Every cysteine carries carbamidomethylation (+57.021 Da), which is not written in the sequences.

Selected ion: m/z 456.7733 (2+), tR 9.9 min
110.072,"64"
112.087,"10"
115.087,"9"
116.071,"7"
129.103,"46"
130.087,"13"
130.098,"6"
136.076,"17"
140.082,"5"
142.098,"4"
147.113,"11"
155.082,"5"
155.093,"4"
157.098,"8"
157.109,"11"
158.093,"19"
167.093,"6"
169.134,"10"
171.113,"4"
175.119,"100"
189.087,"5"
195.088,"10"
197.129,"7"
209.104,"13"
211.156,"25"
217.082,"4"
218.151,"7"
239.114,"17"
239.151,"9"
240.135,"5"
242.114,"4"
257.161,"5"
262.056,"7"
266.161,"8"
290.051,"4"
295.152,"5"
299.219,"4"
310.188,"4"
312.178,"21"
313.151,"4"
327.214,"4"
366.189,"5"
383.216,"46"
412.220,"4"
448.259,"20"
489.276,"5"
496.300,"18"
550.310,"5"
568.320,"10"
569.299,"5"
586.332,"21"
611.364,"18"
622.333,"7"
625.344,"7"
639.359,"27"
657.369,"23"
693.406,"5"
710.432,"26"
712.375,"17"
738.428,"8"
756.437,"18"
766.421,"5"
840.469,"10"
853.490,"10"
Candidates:
1. RVAPGSAVR (99%)
Modified residues: none | Monoisotopic mass: 911.5301 Da | Mass error: +2.1 ppm | Intensity explained: 43% | Bond coverage: 7 of 8 | Order not fixed by the main ion series: G5-S6
What each peak is:
| m/z | ion |
|---|---|
| 175.119 | y1 |
| 489.276 | y5 |
| 586.332 | y6 |
| 657.369 | y7 |
| 756.437 | y8 |
| 327.214 | b3 |
| 568.320 | b6 |
| 639.359 | b7 |
| 738.428 | b8 |
| 157.109 | y1-H2O |
| 158.093 | y1-NH3 |
| 257.161 | y2-NH3 |
| 239.151 | b2-NH3 |
| 310.188 | b3-NH3 |
| 550.310 | b6-H2O |
| 622.333 | b7-NH3 |
| 299.219 | a3 |
| 611.364 | a7 |
| 710.432 | a8 |
| 448.259 | precursor-NH3^2 |
| 242.114 | internal PGS |
| 313.151 | internal APGS |
| 412.220 | internal PGSAV |
| 112.087 | R-NH3 immonium |

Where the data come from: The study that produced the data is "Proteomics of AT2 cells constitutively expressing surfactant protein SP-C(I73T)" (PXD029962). The sample was taken from Mus musculus. Sample conditions: strain: C57BL/6J; material: isolated lung alveolar type 2 cells; genotype: Sftpc I73T knock-in with Emc3 deletion in AT2 cells (I73T/CreERT;Emc3 flox/flox). Proteins were digested with trypsin. Which instrument and fragmentation? Q Exactive HF and HCD.